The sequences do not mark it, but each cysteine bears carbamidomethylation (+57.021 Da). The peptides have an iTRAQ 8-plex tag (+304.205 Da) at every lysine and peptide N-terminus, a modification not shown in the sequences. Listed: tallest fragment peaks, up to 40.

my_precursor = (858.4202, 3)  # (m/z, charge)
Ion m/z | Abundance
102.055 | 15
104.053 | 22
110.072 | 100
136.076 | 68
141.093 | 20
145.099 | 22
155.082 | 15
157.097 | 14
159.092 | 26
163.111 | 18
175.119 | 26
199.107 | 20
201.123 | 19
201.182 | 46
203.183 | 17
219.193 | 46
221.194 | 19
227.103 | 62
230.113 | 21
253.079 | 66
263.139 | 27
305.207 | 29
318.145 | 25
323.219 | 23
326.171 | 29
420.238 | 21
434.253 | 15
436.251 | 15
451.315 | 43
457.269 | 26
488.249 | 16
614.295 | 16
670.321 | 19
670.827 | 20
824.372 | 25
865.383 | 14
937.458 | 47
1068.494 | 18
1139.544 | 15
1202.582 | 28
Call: MEDSGIMATACGTPGYVAPEVL
P(correct): 80%
Neutral mass: 2572.239 Da
Peak assignments:
* 136.076 = immonium Y
* 937.458 = b6+
* 326.171 = PEV internal
* 457.269 = y4+
* 824.372 = b5+
* 318.145 = PGY internal
* 104.053 = immonium M
* 1068.494 = b7+
* 488.249 = PGYVA internal
* 436.251 = b1+
* 1139.544 = b8+
* 102.055 = immonium E

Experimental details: In terms of species, the sample is from Penaeus vannamei. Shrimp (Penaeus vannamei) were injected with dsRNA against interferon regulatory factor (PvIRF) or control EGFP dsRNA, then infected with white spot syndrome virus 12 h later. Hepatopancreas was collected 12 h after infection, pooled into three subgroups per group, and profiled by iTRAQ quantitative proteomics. Hepatopancreas protein extraction, iTRAQ labelling of pooled subgroups (3 per group), LC-MS/MS on a Q Exactive HF. The sample: material: hepatopancreas; treatment: white spot syndrome virus infection; time: 12 h post infection. The digestion used trypsin. Acquisition was done on Q Exactive HF.